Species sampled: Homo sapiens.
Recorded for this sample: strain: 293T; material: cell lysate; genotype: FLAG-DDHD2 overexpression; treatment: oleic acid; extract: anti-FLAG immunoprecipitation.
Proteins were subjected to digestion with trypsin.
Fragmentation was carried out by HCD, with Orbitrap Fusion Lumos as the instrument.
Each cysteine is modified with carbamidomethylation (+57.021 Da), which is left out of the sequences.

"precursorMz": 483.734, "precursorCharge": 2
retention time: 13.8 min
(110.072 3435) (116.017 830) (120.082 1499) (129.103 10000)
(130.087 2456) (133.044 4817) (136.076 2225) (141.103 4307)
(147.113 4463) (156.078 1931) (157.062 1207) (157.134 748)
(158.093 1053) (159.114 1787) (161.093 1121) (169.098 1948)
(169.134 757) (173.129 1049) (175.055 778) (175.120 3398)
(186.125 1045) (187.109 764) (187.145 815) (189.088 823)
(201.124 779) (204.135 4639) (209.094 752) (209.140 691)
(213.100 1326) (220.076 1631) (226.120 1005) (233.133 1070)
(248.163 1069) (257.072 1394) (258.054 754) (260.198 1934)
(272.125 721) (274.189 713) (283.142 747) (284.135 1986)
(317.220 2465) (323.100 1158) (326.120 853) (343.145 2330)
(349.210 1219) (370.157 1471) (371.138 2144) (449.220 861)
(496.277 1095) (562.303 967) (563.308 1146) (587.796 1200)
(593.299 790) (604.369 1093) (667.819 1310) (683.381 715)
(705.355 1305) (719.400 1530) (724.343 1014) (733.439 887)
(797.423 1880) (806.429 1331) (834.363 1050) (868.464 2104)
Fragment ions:
* 147.113 = y_1 +K
* 204.135 = y_2 +G
* 317.220 = y_3 +L
* 604.369 = y_6 +SSL
* 719.400 = y_7 +D
* 806.429 = y_8 +S
* 129.103 = y_1-H2O
* 130.087 = y_1-NH3
* 186.125 = y_2-H2O
* 187.109 = y_2-NH3
* 133.044 = a_1
* 220.076 = a_2
Putative IDs:
1. CSDSSLLGK [99%]
Modifications: only the fixed ones
Calculated mass: 965.4488 Da
Backbone bonds with an ion: 6 of 8
Observed mass: 965.453 Da
Residues whose order the peaks leave open: S4-L6